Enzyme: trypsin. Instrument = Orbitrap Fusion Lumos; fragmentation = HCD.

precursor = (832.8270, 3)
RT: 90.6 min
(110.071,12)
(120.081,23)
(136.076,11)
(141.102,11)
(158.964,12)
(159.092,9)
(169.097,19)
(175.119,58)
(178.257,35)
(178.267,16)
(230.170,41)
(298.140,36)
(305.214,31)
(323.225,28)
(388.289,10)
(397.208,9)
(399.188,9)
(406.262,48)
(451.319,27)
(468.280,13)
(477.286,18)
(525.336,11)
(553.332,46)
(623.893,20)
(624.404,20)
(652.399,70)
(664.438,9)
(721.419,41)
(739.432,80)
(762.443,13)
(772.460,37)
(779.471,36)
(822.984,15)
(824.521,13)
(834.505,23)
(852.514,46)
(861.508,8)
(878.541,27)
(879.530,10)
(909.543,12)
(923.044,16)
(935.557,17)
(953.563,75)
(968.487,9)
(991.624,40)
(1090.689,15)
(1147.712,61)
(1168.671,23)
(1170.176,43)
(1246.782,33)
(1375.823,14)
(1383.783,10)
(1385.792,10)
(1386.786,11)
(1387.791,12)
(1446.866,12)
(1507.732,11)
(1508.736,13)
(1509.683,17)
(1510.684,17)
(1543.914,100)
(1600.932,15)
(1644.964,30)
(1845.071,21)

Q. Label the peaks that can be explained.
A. {"y12": 1543.914, "b4": 739.432, "b6": 953.563, "b3": 652.399, "y8": 1147.712, "y1": 175.119, "b1": 406.262, "b2": 553.332, "b5": 852.514, "b4-H2O": 721.419, "y6": 991.624, "y12(2+)": 772.460, "internal-PAE": 298.140, "y4": 779.471, "y9": 1246.782, "cleaved tag": 305.214, "y13": 1644.964, "y5": 878.541, "immonium F": 120.081, "b5-H2O": 834.505, "y15": 1845.071, "a3": 624.404, "y9(2+)": 623.893, "internal-PA": 169.097, "b6-H2O": 935.557, "y15(2+)": 923.044, "y13(2+)": 822.984, "b13-H2O": 1600.932, "y7": 1090.689, "y10": 1375.823, "y4-NH3": 762.443, "a5": 824.521, "y11": 1446.866, "a2": 525.336, "internal-PA-CO": 141.102, "y14(2+)": 879.530, "internal-PAEV": 397.208, "internal-TPAE": 399.188, "y5-NH3": 861.508}

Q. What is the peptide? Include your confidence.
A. (tmtpro)-TFVSITPAEVGVLVGK(tmtpro)DR
Posterior probability: 0.99

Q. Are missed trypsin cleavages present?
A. Yes: after K16 (1 in all).